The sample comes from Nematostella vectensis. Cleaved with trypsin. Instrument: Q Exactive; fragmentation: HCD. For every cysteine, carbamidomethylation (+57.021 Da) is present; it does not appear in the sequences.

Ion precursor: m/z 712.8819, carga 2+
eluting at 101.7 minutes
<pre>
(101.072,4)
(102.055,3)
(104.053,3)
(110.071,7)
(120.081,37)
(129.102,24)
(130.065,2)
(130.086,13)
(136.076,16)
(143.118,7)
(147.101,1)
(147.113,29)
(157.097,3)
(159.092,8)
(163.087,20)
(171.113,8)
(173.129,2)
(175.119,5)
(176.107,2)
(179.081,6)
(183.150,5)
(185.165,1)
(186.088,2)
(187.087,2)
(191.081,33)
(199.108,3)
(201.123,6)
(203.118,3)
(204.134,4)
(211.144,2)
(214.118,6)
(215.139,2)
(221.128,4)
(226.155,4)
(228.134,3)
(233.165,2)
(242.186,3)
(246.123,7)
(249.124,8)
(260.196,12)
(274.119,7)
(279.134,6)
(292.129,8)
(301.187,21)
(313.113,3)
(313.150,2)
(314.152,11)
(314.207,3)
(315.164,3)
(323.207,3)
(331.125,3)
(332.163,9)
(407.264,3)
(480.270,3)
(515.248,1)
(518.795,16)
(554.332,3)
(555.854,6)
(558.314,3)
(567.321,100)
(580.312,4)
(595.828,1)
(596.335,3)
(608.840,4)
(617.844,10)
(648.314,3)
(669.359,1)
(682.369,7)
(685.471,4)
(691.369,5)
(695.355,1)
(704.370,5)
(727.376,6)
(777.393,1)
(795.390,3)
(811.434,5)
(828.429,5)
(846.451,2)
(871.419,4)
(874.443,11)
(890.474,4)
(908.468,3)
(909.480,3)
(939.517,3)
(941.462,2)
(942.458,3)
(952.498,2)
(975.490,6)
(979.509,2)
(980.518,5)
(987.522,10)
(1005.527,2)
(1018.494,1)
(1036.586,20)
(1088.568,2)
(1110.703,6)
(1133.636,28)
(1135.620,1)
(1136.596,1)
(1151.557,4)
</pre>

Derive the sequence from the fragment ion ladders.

Charge 2+ and m/z 712.8819 put the neutral mass of the precursor at 1423.749 Da.

y ions in order from the C-terminus, measured from water plus a proton (19.018):
y1 147.113: +128.095 = K
y2 260.196: +113.083 = L/I
y3 407.264: +147.068 = F
y4 554.332: +147.068 = F
y6 811.434: +257.102 = possibly A + W, or C(+57.02) + P, or E + Q
y8 1036.586: +225.152 = possibly K + P
y9 1133.636: +97.050 = P
Between the last y ion and the whole peptide (MH+): 291.12 = possibly Q + Y

In the b series, reading runs from the N-terminus and begins at a proton (1.007):
b1 191.081: +190.074 = F with the terminal +43.01
b2 292.129: +101.048 = T
b? 1018.494: +726.365 = a gap that this step does not resolve
The last b ion falls 388.25 short of MH+ minus water, which corresponds to a gap that this step does not resolve

Combined: (+43.01)-FTP[225.152][257.102]FFLK. These steps give only the mass of each gap. Leu and Ile weigh the same, so both are written L.

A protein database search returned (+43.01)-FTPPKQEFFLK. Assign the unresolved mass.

225.152 Da is PK, whose residues add up to 225.148.
257.102 Da is QE, whose residues add up to 257.101.
Peptide mass: 1423.750 Da (calculated).

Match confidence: probable
Marked peaks:
mz,ion
101.07,Imm-Q
102.06,Imm-E
120.08,Imm-F
129.10,y_1-H2O
130.09,y_1-NH3
147.11,y_1
163.09,a_1
171.11,internal-TP-CO
191.08,b_1
199.11,internal-TP
226.16,internal-PK
242.19,y_2-H2O
260.20,y_2
274.12,b_2-H2O
292.13,b_2
323.21,internal-PPK
407.26,y_3
518.80,y_8^2
554.33,y_4
558.31,y_9-H2O^2
567.32,y_9^2
580.31,internal-PPKQE
608.84,y_10-H2O^2
617.84,y_10^2
704.37,p-NH3^2
727.38,internal-PPKQEF
777.39,internal-PKQEFF
811.43,y_6
1018.49,b_8
1036.59,y_8
1133.64,y_9